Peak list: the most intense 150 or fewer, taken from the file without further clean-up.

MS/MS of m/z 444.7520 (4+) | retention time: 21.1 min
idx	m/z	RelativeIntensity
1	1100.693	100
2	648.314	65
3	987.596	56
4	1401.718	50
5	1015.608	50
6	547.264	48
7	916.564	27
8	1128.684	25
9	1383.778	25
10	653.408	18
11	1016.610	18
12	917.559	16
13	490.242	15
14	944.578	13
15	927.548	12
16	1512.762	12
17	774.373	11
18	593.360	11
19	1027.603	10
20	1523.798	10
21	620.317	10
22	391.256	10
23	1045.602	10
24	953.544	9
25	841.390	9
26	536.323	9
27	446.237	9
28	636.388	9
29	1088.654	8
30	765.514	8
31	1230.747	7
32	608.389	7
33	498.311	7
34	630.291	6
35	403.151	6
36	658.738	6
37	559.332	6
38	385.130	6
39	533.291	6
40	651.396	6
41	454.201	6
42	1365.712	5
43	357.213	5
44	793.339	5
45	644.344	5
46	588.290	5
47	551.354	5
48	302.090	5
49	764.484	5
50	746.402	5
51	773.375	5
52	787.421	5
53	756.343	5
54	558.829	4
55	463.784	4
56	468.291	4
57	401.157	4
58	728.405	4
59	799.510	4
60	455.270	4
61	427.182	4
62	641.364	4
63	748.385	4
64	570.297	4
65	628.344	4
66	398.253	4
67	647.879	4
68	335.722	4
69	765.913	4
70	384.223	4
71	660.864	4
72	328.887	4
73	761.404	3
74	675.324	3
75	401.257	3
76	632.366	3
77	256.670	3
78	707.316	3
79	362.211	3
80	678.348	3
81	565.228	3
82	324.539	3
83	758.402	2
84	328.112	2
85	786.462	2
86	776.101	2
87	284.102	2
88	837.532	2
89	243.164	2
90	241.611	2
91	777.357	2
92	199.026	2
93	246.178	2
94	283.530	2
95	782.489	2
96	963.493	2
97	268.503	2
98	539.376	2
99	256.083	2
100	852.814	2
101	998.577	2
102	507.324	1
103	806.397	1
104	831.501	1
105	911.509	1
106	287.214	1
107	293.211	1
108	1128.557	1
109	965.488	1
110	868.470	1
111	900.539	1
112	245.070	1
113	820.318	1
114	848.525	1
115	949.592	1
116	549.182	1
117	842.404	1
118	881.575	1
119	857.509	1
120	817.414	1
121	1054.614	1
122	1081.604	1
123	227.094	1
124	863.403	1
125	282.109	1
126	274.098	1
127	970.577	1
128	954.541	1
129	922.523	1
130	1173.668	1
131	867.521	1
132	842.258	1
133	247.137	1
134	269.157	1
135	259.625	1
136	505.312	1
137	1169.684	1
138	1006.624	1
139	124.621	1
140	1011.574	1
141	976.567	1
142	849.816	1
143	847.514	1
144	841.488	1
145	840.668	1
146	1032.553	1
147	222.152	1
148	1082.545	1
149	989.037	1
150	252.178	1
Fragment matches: 246.178 [y2+], 252.178 [b2-H2O+], 274.098 [int TGD], 302.090 [int GDE], 357.213 [y3-H2O+], 384.223 [b3+], 391.256 [b6++], 401.157 [int GDEV], 463.784 [b7-H2O++], 490.242 [y4+], 547.264 [y5+], 630.291 [y6-H2O+], 636.388 [b5-NH3+], 648.314 [y6+], 653.408 [b5+], 761.404 [y7+], 764.484 [b6-NH3+], 765.913 [b13++], 916.564 [a7+], 917.559 [a7+ isotope], 927.548 [b7-NH3+], 944.578 [b7+], 987.596 [a8+], 998.577 [b8-NH3+], 1015.608 [b8+], 1016.610 [b8+ isotope], 1100.693 [a9+], 1128.684 [b9+], 1383.778 [b12-H2O+]
Possible identities: {"LRNRLKYALTGDEVK": "99%"}
Mods: none | Formula: C78H134N24O23 | Monoisotopic mass: 1775.0054 Da | Precursor mass error: -14.9 ppm | Matched intensity: 56% | Backbone bonds with an ion: 9 of 14

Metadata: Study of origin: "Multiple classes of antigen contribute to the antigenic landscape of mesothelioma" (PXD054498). Taxonomy: Homo sapiens. Recorded for this sample: material: pleural effusion cells; clinical group: epithelioid malignant pleural mesothelioma; extract: HLA class I peptides (W6/32 immunoprecipitation). No protease digestion was performed before the peptides were measured. These spectra were measured on Bruker Daltonics timsTOF series.